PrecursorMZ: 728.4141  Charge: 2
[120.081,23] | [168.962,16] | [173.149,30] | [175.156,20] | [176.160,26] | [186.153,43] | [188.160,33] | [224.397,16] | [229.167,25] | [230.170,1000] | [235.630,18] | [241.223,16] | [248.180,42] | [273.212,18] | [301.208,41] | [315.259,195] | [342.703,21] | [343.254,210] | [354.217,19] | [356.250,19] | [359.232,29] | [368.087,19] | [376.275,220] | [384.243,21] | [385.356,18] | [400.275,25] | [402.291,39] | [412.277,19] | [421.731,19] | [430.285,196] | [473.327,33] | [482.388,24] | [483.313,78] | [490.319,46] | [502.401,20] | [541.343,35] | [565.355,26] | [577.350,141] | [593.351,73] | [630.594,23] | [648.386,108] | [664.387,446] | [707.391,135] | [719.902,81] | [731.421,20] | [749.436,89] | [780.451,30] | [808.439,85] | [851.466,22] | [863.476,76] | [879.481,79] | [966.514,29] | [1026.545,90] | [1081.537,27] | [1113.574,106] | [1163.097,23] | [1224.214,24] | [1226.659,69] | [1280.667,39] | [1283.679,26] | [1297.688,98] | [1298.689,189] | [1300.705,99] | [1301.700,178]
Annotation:
- intact tag, 230.17
- a1, 315.26
- b1, 343.25
- y1, 376.28
- a2, 402.29
- b2-18, 412.28
- b2, 430.29
- y2, 490.32
- a3, 565.36
- y3, 577.35
- b3, 593.35
- y4, 648.39
- b4, 707.39
- p-17^2, 719.90
- y5-18, 731.42
- y5, 749.44
- b5, 808.44
- y6, 863.48
- b6, 879.48
- b7, 966.51
- y7, 1026.55
- y8, 1113.57
Peptide candidates:
1. (+229.16)-LSYNTASNK(+229.16) 99%
Mods: a TMT 6/10/11-plex tag on the N-terminus and a TMT 6/10/11-plex tag on K9
Elemental formula: C58[13C]8H108N14[15N]2O20
Precursor error: +0.1 ppm
Matched intensity: 60%
Bond coverage: 8 of 8
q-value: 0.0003
From protein: Large ribosomal subunit protein eL34 (RPL34, P49207)
Position in protein: 11-19

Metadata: The sample under study is from Homo sapiens. The proteins underwent trypsin digestion. Measured on Q Exactive (HCD).